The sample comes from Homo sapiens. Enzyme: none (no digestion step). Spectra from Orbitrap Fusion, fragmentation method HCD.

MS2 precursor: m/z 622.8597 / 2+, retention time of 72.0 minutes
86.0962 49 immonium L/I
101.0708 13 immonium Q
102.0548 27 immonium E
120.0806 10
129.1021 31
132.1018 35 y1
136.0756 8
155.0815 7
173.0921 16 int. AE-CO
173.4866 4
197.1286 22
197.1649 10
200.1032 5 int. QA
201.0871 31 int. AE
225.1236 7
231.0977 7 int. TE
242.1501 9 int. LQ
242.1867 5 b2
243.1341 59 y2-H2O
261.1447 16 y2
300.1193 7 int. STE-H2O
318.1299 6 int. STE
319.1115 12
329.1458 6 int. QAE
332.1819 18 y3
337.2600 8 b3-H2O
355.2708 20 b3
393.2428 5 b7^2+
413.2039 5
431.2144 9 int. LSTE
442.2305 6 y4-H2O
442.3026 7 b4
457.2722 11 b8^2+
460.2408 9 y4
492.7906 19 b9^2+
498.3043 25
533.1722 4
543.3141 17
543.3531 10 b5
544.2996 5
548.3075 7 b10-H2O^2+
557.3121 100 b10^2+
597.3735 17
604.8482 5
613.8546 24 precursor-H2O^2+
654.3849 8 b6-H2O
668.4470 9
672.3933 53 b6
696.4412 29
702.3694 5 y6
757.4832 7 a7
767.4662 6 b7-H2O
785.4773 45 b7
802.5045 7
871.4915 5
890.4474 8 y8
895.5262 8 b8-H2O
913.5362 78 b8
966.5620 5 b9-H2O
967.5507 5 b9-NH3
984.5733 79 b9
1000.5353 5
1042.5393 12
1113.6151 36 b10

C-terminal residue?
Leucine or isoleucine, written L/I.

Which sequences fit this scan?
KLLSTELQAEL (confident)

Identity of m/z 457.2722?
m/z 457.2722 is labelled b8^2+, which refers to the first 8 residues (KLLSTELQ), charge 2+.